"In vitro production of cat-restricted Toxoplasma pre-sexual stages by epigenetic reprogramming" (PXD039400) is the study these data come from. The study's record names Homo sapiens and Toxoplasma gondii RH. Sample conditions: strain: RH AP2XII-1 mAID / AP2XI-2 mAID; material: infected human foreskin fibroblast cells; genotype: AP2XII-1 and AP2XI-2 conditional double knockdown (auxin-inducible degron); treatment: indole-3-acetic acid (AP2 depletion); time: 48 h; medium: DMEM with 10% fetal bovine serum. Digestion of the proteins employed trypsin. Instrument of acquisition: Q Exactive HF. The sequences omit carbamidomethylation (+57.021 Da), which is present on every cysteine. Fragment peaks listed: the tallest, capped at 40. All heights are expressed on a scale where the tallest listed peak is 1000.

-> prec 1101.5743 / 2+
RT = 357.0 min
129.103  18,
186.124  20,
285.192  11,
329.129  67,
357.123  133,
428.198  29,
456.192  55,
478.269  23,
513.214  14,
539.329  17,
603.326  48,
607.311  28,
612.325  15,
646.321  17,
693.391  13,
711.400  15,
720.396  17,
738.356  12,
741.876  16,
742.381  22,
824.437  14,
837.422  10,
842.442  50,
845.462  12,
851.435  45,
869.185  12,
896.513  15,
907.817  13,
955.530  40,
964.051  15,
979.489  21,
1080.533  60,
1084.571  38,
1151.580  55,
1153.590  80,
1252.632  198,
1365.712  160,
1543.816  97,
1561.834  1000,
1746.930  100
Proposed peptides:
* CN(-nh3)VVGKPVITATQMLESMIK (75%)
Neutral mass: 2201.134 Da
Peaks accounted for: y1-H2O 129.103 | int. GK 186.124 | int. VGK 285.192 | a3 329.129 | b3 357.123 | a4 428.198 | b4 456.192 | y4 478.269 | b5 513.214 | b12-H2O 2+ 603.326 | y5 607.311 | b12 2+ 612.325 | y6 720.396 | b7 738.356 | b14 2+ 741.876 | b14 2+ 13C 742.381 | b8 837.422 | y15 2+ 845.462 | y7 851.435 | y18-H2O 2+ 964.051 | y8 979.489 | y9 1080.533 | y10 1151.580 | y11 1252.632 | y12 1365.712 | y14-H2O 1543.816 | y14 1561.834 | y16 1746.930